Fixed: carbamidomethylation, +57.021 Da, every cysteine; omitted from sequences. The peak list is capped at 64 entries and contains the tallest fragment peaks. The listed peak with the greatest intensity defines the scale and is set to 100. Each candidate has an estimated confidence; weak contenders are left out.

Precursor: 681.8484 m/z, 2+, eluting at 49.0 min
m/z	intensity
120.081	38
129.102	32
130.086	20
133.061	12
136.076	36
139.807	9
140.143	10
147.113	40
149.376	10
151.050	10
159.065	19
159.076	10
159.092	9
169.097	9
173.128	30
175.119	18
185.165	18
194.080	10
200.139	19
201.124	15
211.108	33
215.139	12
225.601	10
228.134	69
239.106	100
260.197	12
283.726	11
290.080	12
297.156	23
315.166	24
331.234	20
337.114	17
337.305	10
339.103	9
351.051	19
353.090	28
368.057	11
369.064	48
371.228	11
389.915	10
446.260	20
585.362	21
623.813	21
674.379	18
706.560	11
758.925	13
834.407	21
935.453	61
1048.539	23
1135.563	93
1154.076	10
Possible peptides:
* VQSLTCEVDALK: 99%
Modifications: only the fixed ones
Formula: C57H99N15O21S
Calculated monoisotopic mass: 1361.6861 Da
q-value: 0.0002
Species: Homo sapiens
Observed mass: 1361.682 Da
Cleavage: one end was not made by the enzyme
Order not fixed by the main ion series: V1-Q2, E7-V8
Marked peaks:
120.081	38	n/a
129.102	32	y1-18
130.086	20	y1-17
133.061	12	n/a
136.076	36	n/a
139.807	9	n/a
140.143	10	n/a
147.113	40	y1
149.376	10	n/a
151.050	10	n/a
159.065	19	n/a
159.076	10	n/a
159.092	9	n/a
169.097	9	n/a
173.128	30	internal-SL-28
175.119	18	n/a
185.165	18	n/a
194.080	10	n/a
200.139	19	a2
201.124	15	internal-SL
211.108	33	b2-17
215.139	12	internal-LT
225.601	10	n/a
228.134	69	b2
239.106	100	n/a
260.197	12	y2
283.726	11	n/a
290.080	12	internal-CE
297.156	23	b3-18
315.166	24	b3
331.234	20	y3
337.114	17	n/a
337.305	10	n/a
339.103	9	n/a
351.051	19	n/a
353.090	28	n/a
368.057	11	n/a
369.064	48	n/a
371.228	11	n/a
389.915	10	n/a
446.260	20	y4
585.362	21	n/a
623.813	21	n/a
674.379	18	y6
706.560	11	n/a
758.925	13	n/a
834.407	21	y7
935.453	61	y8
1048.539	23	y9
1135.563	93	y10
1154.076	10	n/a

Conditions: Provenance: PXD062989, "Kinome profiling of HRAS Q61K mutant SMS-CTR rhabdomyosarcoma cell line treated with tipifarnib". Biological source: Homo sapiens. Recorded for this sample: strain: SMS-CTR; material: rhabdomyosarcoma cell line; genotype: HRAS Q61K mutant; extract: multiplexed kinase inhibitor bead enrichment. Enzyme used for proteolysis: trypsin. Acquisition: HCD on Q Exactive HF.